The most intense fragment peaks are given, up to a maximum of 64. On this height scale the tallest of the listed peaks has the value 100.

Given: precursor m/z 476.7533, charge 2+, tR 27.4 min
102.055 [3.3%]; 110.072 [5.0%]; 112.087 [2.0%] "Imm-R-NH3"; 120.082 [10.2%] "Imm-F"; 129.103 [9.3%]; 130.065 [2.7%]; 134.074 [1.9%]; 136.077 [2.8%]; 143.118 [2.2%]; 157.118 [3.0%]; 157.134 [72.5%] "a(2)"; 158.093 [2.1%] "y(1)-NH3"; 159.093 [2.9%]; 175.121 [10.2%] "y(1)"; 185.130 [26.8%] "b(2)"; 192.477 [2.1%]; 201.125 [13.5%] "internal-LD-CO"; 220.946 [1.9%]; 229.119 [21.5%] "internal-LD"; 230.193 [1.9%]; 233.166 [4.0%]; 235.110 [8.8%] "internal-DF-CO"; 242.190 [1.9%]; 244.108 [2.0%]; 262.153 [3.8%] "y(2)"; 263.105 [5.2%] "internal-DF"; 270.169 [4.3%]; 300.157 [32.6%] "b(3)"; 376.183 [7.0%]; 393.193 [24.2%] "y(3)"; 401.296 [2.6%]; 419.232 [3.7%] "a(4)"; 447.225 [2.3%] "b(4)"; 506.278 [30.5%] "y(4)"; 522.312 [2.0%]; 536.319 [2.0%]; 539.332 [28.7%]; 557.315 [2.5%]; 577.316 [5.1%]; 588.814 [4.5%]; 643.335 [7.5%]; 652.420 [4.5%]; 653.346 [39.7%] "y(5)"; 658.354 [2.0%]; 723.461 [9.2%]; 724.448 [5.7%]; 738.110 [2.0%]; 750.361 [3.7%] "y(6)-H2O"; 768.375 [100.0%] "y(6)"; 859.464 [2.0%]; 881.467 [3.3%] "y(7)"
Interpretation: ALDFIMSR
Certainty: confident, 99%
PTMs: none
Elemental formula: C42H69N11O12S
Calculated mass: 951.4848 Da
Mass error: +7.6 ppm
Share of listed intensity explained: 75%
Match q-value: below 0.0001
Residues the ladder does not order: none

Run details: Sample origin: Acididesulfobacillus acetoxydans. Sample details: strain: DSM 29876; material: cells; medium: anoxic basal medium with glycerol and yeast extract; time: mid-exponential phase; treatment: nitrate as electron acceptor (20 mM nitrate). The peptides come from proteins digested with trypsin. Instrument used: Orbitrap Exploris 480. Fragmentation used: HCD.